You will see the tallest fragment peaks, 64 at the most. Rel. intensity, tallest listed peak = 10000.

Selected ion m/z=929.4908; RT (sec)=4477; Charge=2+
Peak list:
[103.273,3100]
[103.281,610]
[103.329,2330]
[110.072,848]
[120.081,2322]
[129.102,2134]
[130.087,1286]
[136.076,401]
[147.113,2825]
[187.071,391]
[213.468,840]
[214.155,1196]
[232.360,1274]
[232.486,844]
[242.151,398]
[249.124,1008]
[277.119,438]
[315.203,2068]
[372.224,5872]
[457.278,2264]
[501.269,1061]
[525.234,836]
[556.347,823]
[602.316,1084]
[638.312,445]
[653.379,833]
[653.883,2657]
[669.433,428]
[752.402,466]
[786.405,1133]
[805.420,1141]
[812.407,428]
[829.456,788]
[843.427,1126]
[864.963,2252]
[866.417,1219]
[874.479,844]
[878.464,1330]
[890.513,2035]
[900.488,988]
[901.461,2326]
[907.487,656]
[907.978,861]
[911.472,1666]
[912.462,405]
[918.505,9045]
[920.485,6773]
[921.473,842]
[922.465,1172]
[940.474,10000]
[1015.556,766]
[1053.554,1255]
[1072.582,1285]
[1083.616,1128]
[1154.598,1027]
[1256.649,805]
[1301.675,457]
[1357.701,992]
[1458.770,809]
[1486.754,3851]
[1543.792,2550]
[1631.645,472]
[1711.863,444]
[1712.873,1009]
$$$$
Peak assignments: y1 +K (147.113) | y3 +PA (315.203) | y4 +G (372.224) | y5 +E (501.269) | y6 +T (602.316) | y8 +PS (786.405) | y9 +G (843.427) | y10 +P (940.474) | y11 +L (1053.554) | y12 +T (1154.598) | y13 +F (1301.675) | y16++ +SLR (829.456) | y17++ +A (864.963) | b7 (805.420) | b8 +L (918.505) | b9 +P (1015.556) | b10 +G (1072.582) | b12 +PS (1256.649) | b13 +T (1357.701) | b14 +E (1486.754) | b15 +G (1543.792) | b17 +PA (1711.863) | y1-H2O (129.102) | y1-NH3 (130.087) | y10-H2O (922.465) | b8-H2O (900.488) | b16-NH3++ (812.407) | a8 (890.513) | precursor-H2O++ (920.485) | EG internal (187.071) | FT internal (249.124) | Imm-F (120.081)
Plausible peptides: {"EASLRFTLPGPSTEGPAK": "very strong"}
Mods: none; Formula: C82H132N22O27; Precursor mass error: +2.1 ppm; Bonds covered: 13 of 17; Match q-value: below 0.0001; Order taken from the database: S3-R5, P11-S12, P16-A17

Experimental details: Sample: Mus musculus. Recorded for this sample: strain: C57BL/10J; extract: SDS lysate, MED FASP LysC and trypsin digest. Proteins were cut into peptides with trypsin. Recorded with HCD fragmentation (instrument: Q Exactive HF).